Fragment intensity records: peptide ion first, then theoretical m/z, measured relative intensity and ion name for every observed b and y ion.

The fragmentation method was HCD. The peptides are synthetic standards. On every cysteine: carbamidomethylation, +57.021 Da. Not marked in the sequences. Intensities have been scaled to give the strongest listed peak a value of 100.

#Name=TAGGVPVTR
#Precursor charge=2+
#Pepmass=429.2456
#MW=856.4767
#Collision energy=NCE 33
"m/z","Relative","Annotation"
"173.092","26","b2"
"175.119","18","y1"
"230.114","4","b3"
"236.648","5","y4^2+"
"276.167","3","y2"
"287.135","12","b4"
"375.235","2","y3"
"386.203","1","b5"
"472.288","81","y4"
"571.356","5","y5"
"628.378","11","y6"
"685.399","100","y7"
"756.436","11","y8"

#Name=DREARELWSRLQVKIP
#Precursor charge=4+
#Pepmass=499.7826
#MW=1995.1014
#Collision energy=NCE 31
"m/z","Relative","Annotation"
"116.071","52","y1"
"229.155","3","y2"
"314.662","1","b5^2+"
"401.178","2","b3"
"514.271","2","b12^3+"
"547.294","6","b13^3+"
"589.992","100","b14^3+"
"627.687","47","b15^3+"
"627.699","47","y15^3+"
"684.904","2","y11^2+"
"820.437","1","b13^2+"
"884.484","6","b14^2+"

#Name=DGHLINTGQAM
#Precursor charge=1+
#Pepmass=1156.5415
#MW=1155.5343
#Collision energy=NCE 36
"m/z","Relative","Annotation"
"150.058","1","y1"
"310.115","91","b3"
"349.154","1","y3"
"406.175","5","y4"
"423.199","100","b4"
"507.223","2","y5"
"536.283","55","b5"
"621.266","3","y6"
"650.326","17","b6"
"734.350","4","y7"
"751.373","7","b7"
"808.395","6","b8"
"936.453","8","b9"
"984.493","2","y9"
"1007.490","7","b10"
"1041.515","2","y10"

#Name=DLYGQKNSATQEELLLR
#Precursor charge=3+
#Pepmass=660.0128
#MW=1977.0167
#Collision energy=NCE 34
"m/z","Relative","Annotation"
"175.119","63","y1"
"229.118","76","b2"
"288.203","44","y2"
"392.182","17","b3"
"401.287","56","y3"
"449.203","8","b4"
"450.761","3","y7^2+"
"453.719","9","b8^2+"
"489.238","2","b9^2+"
"501.285","5","y8^2+"
"514.371","62","y4"
"539.762","6","b10^2+"
"577.262","5","b5"
"643.414","85","y5"
"668.312","3","b12^2+"
"701.388","16","y12^2+"
"705.357","4","b6"
"765.418","2","y13^2+"
"772.456","100","y6"
"793.928","16","y14^2+"
"819.400","8","b7"
"875.460","19","y15^2+"
"900.515","41","y7"
"906.432","9","b8"
"977.469","10","b9"
"1001.563","33","y8"
"1072.600","6","y9"
"1078.516","3","b10"
"1159.632","9","y10"
"1273.675","13","y11"
"1401.770","2","y12"

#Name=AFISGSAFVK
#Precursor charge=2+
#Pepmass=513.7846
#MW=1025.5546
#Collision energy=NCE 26
"m/z","Relative","Annotation"
"147.113","2","y1"
"219.113","60","b2"
"246.181","2","y2"
"332.197","11","b3"
"348.190","1","y7^2+"
"393.250","2","y3"
"404.732","18","y8^2+"
"419.229","5","b4"
"464.287","1","y4"
"478.266","4","y9^2+"
"551.319","3","y5"
"563.282","1","b6"
"608.340","29","y6"
"695.372","100","y7"
"808.456","83","y8"
"955.525","1","y9"

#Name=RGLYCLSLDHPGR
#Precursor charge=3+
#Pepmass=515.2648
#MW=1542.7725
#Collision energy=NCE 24
"m/z","Relative","Annotation"
"175.119","5","y1"
"233.630","64","y4^2+"
"291.143","17","y5^2+"
"325.658","45","b5^2+"
"329.193","100","y3"
"347.685","31","y6^2+"
"382.200","8","b6^2+"
"391.201","42","y7^2+"
"425.716","49","b7^2+"
"447.743","8","y8^2+"
"466.252","69","y4"
"490.277","36","b4"
"581.279","94","y5"
"608.301","60","b10^2+"
"650.308","69","b5"
"685.338","5","b12^2+"
"694.363","71","y6"
"763.392","43","b6"
"781.395","79","y7"
"850.424","46","b7"
"894.479","13","y8"
"963.508","14","b8"
"1078.535","60","b9"

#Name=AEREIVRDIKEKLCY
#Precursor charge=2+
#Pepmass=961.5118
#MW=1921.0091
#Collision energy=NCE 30
"m/z","Relative","Annotation"
"342.112","6","y2"
"357.188","9","b3"
"486.231","7","b4"
"583.291","17","y4"
"599.315","6","b5"
"605.849","9","b10^2+"
"662.358","6","y10^2+"
"670.370","20","b11^2+"
"734.418","33","b12^2+"
"790.960","28","b13^2+"
"840.428","9","y6"
"854.484","7","b7"
"861.472","34","y13^2+"
"870.975","13","b14^2+"
"953.512","100","y7"
"969.511","31","b8"
"1323.709","7","y10"
"1339.733","8","b11"

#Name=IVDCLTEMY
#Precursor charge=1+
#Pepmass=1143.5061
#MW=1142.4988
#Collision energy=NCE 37
"m/z","Relative","Annotation"
"182.081","15","y1"
"213.160","100","b2"
"313.122","12","y2"
"328.187","80","b3"
"488.217","27","b4"
"702.349","3","b6"

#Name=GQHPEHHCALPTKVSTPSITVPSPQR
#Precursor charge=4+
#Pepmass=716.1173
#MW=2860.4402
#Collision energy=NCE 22
"m/z","Relative","Annotation"
"175.119","1","y1"
"186.087","1","b2"
"292.661","25","y5^2+"
"323.146","3","b3"
"342.195","3","y6^2+"
"392.719","1","y7^2+"
"400.230","2","y3"
"412.183","1","b7^2+"
"449.261","1","y8^2+"
"487.262","2","y4"
"492.199","2","b8^2+"
"527.717","2","b9^2+"
"531.597","1","b14^3+"
"541.304","4","y10^2+"
"549.242","1","b5"
"584.315","100","y5"
"591.828","1","y11^2+"
"594.290","3","b16^3+"
"626.641","1","b17^3+"
"632.786","1","b11^2+"
"655.651","3","b18^3+"
"683.383","6","y6"
"686.300","1","b6"
"693.346","11","b19^3+"
"726.056","2","y20^3+"
"727.029","27","b20^3+"
"747.357","1","b13^2+"
"760.051","14","b21^3+"
"784.431","9","y7"
"796.891","1","b14^2+"
"823.359","1","b7"
"840.407","1","b15^2+"
"847.108","3","y23^3+"
"847.975","2","y16^2+"
"890.931","3","b16^2+"
"892.794","1","y24^3+"
"897.515","1","y8"
"940.036","1","y18^2+"
"982.973","2","b18^2+"
"984.547","1","y9"
"1020.051","1","y19^2+"
"1039.516","3","b19^2+"
"1090.039","5","b20^2+"
"1139.573","5","b21^2+"

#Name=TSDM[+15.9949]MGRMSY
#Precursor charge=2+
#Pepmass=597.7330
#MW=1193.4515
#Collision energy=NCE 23
"m/z","Relative","Annotation"
"182.081","63","y1"
"189.087","46","b2"
"269.113","61","y2"
"304.114","24","b3"
"398.160","10","b7^2+"
"400.154","15","y3"
"446.180","18","y7^2+"
"451.149","27","b4"
"463.680","10","b8^2+"
"503.693","50","y8^2+"
"507.196","74","b9^2+"
"547.209","34","y9^2+"
"556.255","11","y4"
"582.190","12","b5"
"613.276","100","y5"
"744.317","79","y6"
"795.312","28","b7"
"891.352","44","y7"
"926.353","42","b8"
"1006.379","99","y8"
"1013.385","31","b9"
"1093.411","19","y9"

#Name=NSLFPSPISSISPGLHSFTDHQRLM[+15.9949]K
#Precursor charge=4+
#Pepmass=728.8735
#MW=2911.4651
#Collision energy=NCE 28
"m/z","Relative","Annotation"
"147.113","10","y1"
"202.082","26","b2"
"315.164","100","y7^3+"
"315.166","100","b3"
"414.729","6","y6^2+"
"462.235","27","b4"
"561.619","5","y14^3+"
"628.325","8","y16^3+"
"657.335","6","y17^3+"
"686.346","11","y18^3+"
"708.346","15","y11^2+"
"741.367","8","b21^3+"
"756.392","74","y20^3+"
"785.402","23","y21^3+"
"817.753","52","y22^3+"
"828.451","13","y6"
"841.925","37","y14^2+"
"856.456","11","b8"
"866.776","38","y23^3+"
"885.441","50","y15^2+"
"941.983","13","y16^2+"
"943.478","11","y7"
"943.488","11","b9"
"985.499","15","y17^2+"
"985.505","15","b19^2+"
"1029.015","48","y18^2+"
"1030.520","16","b10"
"1085.557","9","y19^2+"
"1134.084","15","y20^2+"

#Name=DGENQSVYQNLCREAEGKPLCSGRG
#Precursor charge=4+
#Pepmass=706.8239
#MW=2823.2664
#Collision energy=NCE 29
"m/z","Relative","Annotation"
"173.056","15","b2"
"302.098","20","b3"
"373.684","33","y7^2+"
"416.141","12","b4"
"466.243","14","y9^2+"
"536.225","14","y5"
"544.200","8","b5"
"566.282","6","y11^2+"
"601.958","19","y16^3+"
"644.644","22","y17^3+"
"649.309","19","y6"
"698.998","93","y18^3+"
"732.021","40","y19^3+"
"746.361","100","y7"
"761.032","75","y20^3+"
"788.870","7","y14^2+"
"803.718","15","y21^3+"
"841.732","12","y22^3+"
"845.412","7","y15^2+"
"902.433","20","y16^2+"
"966.462","16","y17^2+"
"1047.994","27","y18^2+"
"1097.528","9","y19^2+"
"1141.044","9","y20^2+"

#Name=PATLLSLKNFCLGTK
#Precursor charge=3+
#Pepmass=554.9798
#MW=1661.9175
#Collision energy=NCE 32
"m/z","Relative","Annotation"
"147.113","22","y1"
"169.097","57","b2"
"248.160","13","y2"
"270.145","33","b3"
"305.182","24","y3"
"383.229","21","b4"
"418.266","15","y4"
"469.787","3","b9^2+"
"484.255","24","y8^2+"
"496.313","15","b5"
"540.797","7","y9^2+"
"578.297","22","y5"
"583.345","13","b6"
"584.313","29","y10^2+"
"640.855","52","y11^2+"
"697.397","29","y12^2+"
"725.365","30","y6"
"747.921","100","y13^2+"
"783.440","97","y14^2+"
"839.408","82","y7"
"967.503","34","y8"
"1080.587","11","y9"
"1085.635","3","b10"
"1167.619","26","y10"
"1280.703","11","y11"